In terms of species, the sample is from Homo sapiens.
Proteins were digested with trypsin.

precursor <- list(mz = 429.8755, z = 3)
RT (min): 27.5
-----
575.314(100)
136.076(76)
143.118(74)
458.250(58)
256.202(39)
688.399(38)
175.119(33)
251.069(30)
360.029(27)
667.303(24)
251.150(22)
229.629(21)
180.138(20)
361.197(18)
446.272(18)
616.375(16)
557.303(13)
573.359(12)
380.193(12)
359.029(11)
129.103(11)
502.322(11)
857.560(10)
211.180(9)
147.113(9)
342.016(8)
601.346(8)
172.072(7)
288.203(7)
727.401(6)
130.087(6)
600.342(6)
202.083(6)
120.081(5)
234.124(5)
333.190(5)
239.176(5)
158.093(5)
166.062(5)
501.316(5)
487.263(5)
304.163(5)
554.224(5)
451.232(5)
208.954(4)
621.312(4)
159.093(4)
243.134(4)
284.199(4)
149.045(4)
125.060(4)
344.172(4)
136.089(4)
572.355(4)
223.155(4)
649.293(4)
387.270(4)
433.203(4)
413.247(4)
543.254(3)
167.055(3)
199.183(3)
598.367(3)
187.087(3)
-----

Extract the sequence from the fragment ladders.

The precursor ion (m/z 429.8755, charge 3+) has a neutral mass of 1286.605 Da.

Starting from water plus a proton (19.018), the y series reads from the C-terminus:
y1 175.119: +156.101 = R
y2 361.197: +186.078 = W
y3 458.250: +97.053 = P
y4 621.312: +163.062 = Y
Remainder from the last y ion to MH+: 666.30 = a stretch of undetermined residues

b series, N-terminal end first, starting from the mass of a proton (1.007):
b2 251.150: +250.143 = a gap that fits H + L/I (order open)
b3 380.193: +129.043 = E
b4 451.232: +71.039 = A
b6 667.303: +216.071 = a gap that fits D + T, or E + S (order open)

Putting the steps together: <250.143>EA<216.071>YPWR. This is not a full sequence.

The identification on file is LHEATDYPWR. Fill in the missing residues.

250.143: LH, 250.143 by calculation
216.071: TD, 216.075 by calculation
Total: 1286.604 Da calculated, 1286.605 Da from the precursor.

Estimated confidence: 0.99
Fragment assignments: 175.119 is y1 | 361.197 is y2 | 458.250 is y3 | 229.629 is y3++ | 621.312 is y4 | 251.150 is b2 | 380.193 is b3 | 451.232 is b4 | 667.303 is b6 | 158.093 is y1-NH3 | 344.172 is y2-NH3 | 649.293 is b6-H2O | 223.155 is a2 | 136.076 is imm(Y) | 159.093 is imm(W)